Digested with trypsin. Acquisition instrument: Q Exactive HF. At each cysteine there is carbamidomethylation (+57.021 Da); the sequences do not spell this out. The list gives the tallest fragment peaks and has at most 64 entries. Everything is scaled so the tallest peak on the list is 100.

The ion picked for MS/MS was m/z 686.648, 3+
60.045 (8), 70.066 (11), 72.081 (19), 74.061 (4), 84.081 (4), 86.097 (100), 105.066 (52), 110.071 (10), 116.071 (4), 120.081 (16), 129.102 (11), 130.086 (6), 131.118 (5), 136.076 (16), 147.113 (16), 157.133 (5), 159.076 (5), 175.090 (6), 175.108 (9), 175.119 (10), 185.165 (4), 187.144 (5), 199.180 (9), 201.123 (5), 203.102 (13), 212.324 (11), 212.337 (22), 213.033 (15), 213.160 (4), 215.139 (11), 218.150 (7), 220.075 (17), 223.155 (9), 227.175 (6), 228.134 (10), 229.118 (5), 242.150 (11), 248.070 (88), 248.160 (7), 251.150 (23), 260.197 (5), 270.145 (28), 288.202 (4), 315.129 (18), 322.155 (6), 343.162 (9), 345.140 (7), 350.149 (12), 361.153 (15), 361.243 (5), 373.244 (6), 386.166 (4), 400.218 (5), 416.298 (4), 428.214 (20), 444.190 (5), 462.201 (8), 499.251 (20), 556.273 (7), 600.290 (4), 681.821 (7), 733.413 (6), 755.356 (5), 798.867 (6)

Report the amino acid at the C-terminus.
Arginine, written R.

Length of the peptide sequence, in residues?
The peptide has 17 residues.

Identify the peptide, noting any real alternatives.
SCLTSFYGM[Oxidation]DFTTDKLR (prob. 99%)

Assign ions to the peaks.
175.119 is y1 | 288.202 is y2 | 416.298 is y3 | 733.413 is y6 | 600.290 is y10(2+) | 681.821 is y11(2+) | 755.356 is y12(2+) | 798.867 is y13(2+) | 248.070 is b2 | 361.153 is b3 | 462.201 is b4 | 444.190 is b4-H2O | 60.045 is a1 | 220.075 is a2 | 74.061 is immonium T | 84.081 is immonium K-NH3 | 86.097 is immonium L/I | 120.081 is immonium F | 136.076 is immonium Y

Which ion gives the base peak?
You are looking at immonium L/I at m/z 86.097, which corresponds to the immonium ion of leucine or isoleucine.

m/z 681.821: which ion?
Assignment for m/z 681.821: y11(2+), i.e. the last 11 residues (YGMDFTTDKLR), charge 2+.

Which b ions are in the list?
b2, b3 and b4.

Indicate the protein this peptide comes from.
Small ribosomal subunit protein eS1 (RPS1, J9VLP5), residues 95 to 111.